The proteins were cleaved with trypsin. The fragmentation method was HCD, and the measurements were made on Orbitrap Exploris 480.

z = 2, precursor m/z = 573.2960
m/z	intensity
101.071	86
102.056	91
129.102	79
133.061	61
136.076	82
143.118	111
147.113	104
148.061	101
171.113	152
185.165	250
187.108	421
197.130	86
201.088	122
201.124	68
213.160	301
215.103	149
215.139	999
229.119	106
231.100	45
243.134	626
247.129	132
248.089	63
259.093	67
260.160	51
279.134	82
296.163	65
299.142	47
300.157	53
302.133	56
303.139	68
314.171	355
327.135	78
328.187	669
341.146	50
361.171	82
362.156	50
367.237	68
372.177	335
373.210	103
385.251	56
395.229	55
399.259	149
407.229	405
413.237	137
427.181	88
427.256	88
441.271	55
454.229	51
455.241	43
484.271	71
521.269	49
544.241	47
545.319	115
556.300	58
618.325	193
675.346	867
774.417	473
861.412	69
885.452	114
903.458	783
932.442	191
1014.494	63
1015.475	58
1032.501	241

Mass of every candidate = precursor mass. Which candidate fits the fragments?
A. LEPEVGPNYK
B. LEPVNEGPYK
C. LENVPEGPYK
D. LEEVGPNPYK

D, that is, LEEVGPNPYK.

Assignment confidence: 99%
Explained peaks: imm E at 102.056; y1-H2O at 129.102; imm Y at 136.076; y1 at 147.113; internal EV-CO at 201.124; a2 at 215.139; internal EV at 229.119; internal EE-CO at 231.100; b2 at 243.134; internal EE at 259.093; b3 at 372.177; y3 at 407.229; y4 at 521.269; y5 at 618.325; y6 at 675.346; y7 at 774.417; y8-H2O at 885.452; y8 at 903.458; y9-H2O at 1014.494; y9-NH3 at 1015.475; y9 at 1032.501